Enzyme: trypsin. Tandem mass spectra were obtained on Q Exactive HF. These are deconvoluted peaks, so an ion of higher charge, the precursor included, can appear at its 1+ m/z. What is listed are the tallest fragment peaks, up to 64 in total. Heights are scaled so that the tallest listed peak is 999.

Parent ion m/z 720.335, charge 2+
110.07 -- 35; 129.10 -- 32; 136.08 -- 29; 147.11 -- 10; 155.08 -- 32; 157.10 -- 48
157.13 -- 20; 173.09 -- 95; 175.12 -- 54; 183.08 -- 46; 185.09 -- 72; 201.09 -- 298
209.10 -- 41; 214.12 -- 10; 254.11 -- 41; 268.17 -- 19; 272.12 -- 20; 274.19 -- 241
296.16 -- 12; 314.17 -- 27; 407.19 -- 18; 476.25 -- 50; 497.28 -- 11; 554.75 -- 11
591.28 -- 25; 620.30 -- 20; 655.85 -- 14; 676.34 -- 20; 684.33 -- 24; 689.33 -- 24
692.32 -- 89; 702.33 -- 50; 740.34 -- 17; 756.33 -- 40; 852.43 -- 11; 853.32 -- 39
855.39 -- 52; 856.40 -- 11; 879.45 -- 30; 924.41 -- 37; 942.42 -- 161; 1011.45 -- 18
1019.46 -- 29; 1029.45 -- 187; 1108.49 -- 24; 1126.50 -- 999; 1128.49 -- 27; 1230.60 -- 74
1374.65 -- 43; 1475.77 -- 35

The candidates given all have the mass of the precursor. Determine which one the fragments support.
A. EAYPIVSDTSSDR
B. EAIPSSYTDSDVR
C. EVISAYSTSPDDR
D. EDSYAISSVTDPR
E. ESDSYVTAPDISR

Option B. b and y ions matched to peaks: 3 for A, 12 for B, 2 for C, 1 for D and 1 for E.

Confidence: 99%
Peak identities: y1 (175.12) | y2 (274.19) | y4 (476.25) | y5 (591.28) | y6 (692.32) | y7 (855.39) | y8 (942.42) | y9 (1029.45) | y10 (1126.50) | y11^2+ (620.30) | b2 (201.09) | b3 (314.17) | y8-18 (924.41) | y10-18 (1108.49) | y10-18^2+ (554.75) | b2-18 (183.08) | b3-18 (296.16) | a2 (173.09) | int(PS-28) (157.10) | int(PS) (185.09) | int(PSS-18) (254.11) | int(PSS) (272.12) | imm Y (136.08)